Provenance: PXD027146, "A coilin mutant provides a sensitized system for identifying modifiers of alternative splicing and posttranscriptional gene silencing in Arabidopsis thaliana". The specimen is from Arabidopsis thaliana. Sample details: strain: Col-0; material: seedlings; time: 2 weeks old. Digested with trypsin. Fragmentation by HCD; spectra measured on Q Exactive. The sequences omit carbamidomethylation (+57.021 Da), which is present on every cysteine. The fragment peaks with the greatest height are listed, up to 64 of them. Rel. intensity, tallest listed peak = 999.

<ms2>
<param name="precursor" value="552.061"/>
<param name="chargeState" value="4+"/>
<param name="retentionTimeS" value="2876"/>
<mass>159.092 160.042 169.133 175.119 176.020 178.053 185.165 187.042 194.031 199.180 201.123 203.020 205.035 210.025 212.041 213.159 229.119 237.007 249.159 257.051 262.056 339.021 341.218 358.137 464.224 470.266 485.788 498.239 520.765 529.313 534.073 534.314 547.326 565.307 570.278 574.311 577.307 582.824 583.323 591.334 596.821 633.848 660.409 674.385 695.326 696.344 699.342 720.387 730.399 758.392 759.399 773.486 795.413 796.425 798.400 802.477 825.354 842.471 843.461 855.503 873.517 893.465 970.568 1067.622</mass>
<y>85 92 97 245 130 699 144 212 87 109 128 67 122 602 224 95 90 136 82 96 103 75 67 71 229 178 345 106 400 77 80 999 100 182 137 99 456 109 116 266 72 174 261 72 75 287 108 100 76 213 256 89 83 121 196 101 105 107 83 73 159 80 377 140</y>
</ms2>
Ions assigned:
| m/z | ion |
|---|---|
| 534.314 | y_9^2 |
| 970.568 | y_8 |
| 485.788 | y_8^2 |
| 591.334 | y_10^2 |
| 798.400 | b_7 |
| 873.517 | y_7 |
| 185.165 | a_2 |
| 1067.622 | y_9 |
| 583.323 | y_10-NH3^2 isotope |
| 582.824 | y_10-NH3^2 |
| 802.477 | y_6 |
| 213.159 | b_2 |
| 893.465 | b_8-H2O |
| 855.503 | y_7-H2O |
| 358.137 | int QND |
| 341.218 | b_3 |
Potential peptides:
- VLQNDIDLLNPPAELEKRK	0.99
Elemental formula: C97H165N27O31
Neutral mass: 2204.215 Da
Order not shown by the fragments: V1-L2, N4-D7, E14-K19